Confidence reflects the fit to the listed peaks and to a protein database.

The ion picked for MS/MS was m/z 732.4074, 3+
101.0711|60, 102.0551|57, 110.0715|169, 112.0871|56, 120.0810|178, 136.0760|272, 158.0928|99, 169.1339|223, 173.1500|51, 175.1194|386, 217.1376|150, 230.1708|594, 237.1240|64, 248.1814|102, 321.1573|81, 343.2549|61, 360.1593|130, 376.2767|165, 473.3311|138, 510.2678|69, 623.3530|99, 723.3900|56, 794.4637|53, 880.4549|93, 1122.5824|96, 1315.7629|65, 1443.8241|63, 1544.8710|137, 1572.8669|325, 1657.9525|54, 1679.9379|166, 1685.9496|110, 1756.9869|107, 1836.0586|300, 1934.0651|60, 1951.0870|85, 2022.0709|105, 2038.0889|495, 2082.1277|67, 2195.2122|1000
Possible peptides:
  LMDIK(tmt)SRLEQEIATYR: 0.99
PTMs: a TMT 6/10/11-plex tag on K5; Molecular formula: C93[13C]4H164N25[15N]O29S; Mass error: +1.0 ppm; Cleavages seen: 10 of 15; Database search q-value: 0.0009; Taxon: Homo sapiens; Measured neutral mass: 2194.200 Da; Order not shown by the fragments: I4-R7, L8-E9, T14-Y15
Ion assignments:
parent	2195.2122
intact tag	230.1708
y1	175.1194
b11	1572.8669
y13	1836.0586
immonium Y	136.0760
a2	217.1376
a11	1544.8710
b3	360.1593
b12	1685.9496
b13	1756.9869
y1-17	158.0928
y5	623.3530
y9	1122.5824
y7	880.4549
y14	1951.0870
y2-17	321.1573
y4	510.2678
y15	2082.1277
b9	1315.7629
b10	1443.8241
immonium Q	101.0711
y14-17	1934.0651
immonium E	102.0551
immonium R-17	112.0871
a12	1657.9525

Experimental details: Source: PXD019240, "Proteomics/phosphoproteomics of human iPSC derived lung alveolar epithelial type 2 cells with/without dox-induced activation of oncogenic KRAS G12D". Taxon: Homo sapiens. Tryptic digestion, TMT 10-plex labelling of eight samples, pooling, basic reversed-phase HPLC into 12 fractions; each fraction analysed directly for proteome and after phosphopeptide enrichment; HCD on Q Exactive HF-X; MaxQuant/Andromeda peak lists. Cleavage enzyme: trypsin. The instrument was Q Exactive HF-X. Peaks come from MaxQuant's processed lists, in which most multiply charged fragments are given as 1+.